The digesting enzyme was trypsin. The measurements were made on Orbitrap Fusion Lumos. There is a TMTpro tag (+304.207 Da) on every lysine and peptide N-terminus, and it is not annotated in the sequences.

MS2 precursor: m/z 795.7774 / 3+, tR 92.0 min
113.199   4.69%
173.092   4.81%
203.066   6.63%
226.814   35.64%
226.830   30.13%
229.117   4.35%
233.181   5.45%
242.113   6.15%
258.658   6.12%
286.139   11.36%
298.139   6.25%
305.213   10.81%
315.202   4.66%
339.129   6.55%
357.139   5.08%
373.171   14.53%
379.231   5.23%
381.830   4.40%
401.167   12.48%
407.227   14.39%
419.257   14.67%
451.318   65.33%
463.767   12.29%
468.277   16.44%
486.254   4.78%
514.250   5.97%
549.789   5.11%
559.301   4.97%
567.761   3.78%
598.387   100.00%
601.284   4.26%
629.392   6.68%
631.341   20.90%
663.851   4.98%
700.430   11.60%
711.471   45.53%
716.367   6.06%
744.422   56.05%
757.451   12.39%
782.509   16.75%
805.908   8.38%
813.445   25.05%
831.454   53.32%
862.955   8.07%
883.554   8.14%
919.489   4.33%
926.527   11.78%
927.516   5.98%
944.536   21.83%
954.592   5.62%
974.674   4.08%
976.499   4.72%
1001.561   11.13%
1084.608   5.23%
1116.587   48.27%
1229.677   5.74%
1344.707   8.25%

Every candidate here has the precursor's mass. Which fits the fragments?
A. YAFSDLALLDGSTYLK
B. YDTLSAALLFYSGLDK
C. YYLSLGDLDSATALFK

Selected: C, YYLSLGDLDSATALFK. Tally of matched b and y ions: 2 for A, 2 for B and 15 for C.

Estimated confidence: 0.99
Peak assignments: 173.092 -> int AT, 203.066 -> int DS, 229.117 -> int DL, 286.139 -> int LGD, 305.213 -> intact tag, 373.171 -> int SLGD, 401.167 -> int GDLD, 451.318 -> y1, 468.277 -> b1, 598.387 -> y2, 631.341 -> b2, 711.471 -> y3, 744.422 -> b3, 782.509 -> y4, 813.445 -> b4-H2O, 831.454 -> b4, 883.554 -> y5, 926.527 -> b5-H2O, 944.536 -> b5, 954.592 -> y6, 1001.561 -> b6, 1116.587 -> b7, 1229.677 -> b8, 1344.707 -> b9